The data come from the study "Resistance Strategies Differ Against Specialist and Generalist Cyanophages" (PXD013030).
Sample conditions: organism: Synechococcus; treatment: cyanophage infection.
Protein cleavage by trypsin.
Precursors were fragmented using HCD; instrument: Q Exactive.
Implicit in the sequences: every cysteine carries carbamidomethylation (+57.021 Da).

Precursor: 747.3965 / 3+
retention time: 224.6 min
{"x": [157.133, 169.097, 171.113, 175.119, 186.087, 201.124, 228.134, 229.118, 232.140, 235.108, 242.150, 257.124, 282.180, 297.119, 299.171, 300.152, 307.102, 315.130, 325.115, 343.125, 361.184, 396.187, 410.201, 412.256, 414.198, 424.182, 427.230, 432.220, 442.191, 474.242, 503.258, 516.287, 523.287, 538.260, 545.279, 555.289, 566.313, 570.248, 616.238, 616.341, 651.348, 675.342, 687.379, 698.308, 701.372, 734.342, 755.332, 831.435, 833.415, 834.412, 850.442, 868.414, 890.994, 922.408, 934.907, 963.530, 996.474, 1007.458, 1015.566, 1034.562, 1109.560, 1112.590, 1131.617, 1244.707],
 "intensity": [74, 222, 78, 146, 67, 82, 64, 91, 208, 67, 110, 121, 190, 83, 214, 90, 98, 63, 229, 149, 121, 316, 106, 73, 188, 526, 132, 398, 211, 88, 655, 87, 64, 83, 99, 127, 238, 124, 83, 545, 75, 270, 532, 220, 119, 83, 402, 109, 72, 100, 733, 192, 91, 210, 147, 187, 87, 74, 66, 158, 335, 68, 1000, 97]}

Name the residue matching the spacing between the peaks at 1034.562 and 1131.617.
A difference of 97.055 is observed; it matches proline (P), residue mass 97.053.

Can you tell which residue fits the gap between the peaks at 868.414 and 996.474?
The gap equals 128.060 and corresponds to glutamine (Q), which has a residue mass of 128.059.

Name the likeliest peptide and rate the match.
(-17.03)-QGSSVQQGLQLPAIYALAAEGR 0.99

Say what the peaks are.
[(169.097, "int(PA)"), (171.113, "int(GL)"), (175.119, "y1"), (186.087, "int(QG)"), (228.134, "int(VQ)"), (232.140, "y2"), (235.108, "int(YA)"), (242.150, "int(LQ)"), (257.124, "int(QQ)"), (282.180, "int(LPA)"), (299.171, "int(QGL)"), (315.130, "a4"), (325.115, "b4-H2O"), (343.125, "b4"), (361.184, "y3"), (412.256, "int(GLQL)"), (414.198, "a5"), (424.182, "b5-H2O"), (427.230, "int(QQGL)"), (432.220, "y4"), (442.191, "b5"), (503.258, "y5"), (566.313, "y11^2"), (570.248, "b6"), (616.341, "y6"), (687.379, "y7"), (698.308, "b7"), (755.332, "b8"), (833.415, "y8-NH3"), (850.442, "y8"), (868.414, "b9"), (890.994, "y17-H2O^2"), (963.530, "y9"), (996.474, "b10"), (1034.562, "y10"), (1109.560, "b11"), (1131.617, "y11"), (1244.707, "y12")]

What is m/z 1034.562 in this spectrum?
That's y10 at m/z 1034.562, in other words the last 10 residues (AIYALAAEGR), charge 1+.

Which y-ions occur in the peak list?
y1, y2, y3, y4, y5, y6, y7, y8, y9, y10, y11 and y12.

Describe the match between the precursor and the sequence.
Calculation gives m/z 747.3938, hence an error of +3.6 ppm.